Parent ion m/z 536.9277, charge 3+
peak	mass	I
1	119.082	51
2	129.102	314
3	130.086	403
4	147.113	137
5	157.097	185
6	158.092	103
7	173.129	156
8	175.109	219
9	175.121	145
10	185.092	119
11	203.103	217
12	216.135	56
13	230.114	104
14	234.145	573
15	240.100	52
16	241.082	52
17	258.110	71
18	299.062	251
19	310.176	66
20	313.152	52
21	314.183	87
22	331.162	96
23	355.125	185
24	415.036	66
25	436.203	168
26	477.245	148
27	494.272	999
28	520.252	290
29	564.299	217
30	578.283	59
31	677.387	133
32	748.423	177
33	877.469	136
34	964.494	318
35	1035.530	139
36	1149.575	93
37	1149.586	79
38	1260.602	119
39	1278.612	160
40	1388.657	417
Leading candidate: TTQENASEAIKSDSK, near certain
Modified residues: none; Formula: C64H109N19O29; Monoisotopic mass: 1607.7639 Da; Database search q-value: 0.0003; Protein: Eukaryotic translation initiation factor 5B (FUN12, P39730); Position in protein: 288-302
Fragment assignments:
y1-H2O	129.102
y1-NH3	130.086
y1	147.113
a2	175.109
b2-H2O	185.092
b2	203.103
y2-H2O	216.135
int. TQ	230.114
y2	234.145
int. QE-H2O	240.100
int. QE	258.110
b3-H2O	313.152
b3	331.162
y4	436.203
y5	564.299
b11-H2O++	578.283
y6	677.387
y7	748.423
y8	877.469
y9	964.494
y10	1035.530
y11	1149.575
b12	1260.602
y12	1278.612
y13-H2O	1388.657

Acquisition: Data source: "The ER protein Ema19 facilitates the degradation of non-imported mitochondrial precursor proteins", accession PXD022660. Organisms in this study: Chlamydomonas reinhardtii and Saccharomyces cerevisiae. Conditions of this sample: material: cell lysate; medium: full medium with 2% glucose; extract: GFP-Trap co-immunoprecipitation, on-bead tryptic digest. The proteins underwent trypsin digestion. The instrument used was Q Exactive HF. Peaks come from MaxQuant's processed lists, in which most multiply charged fragments are given as 1+.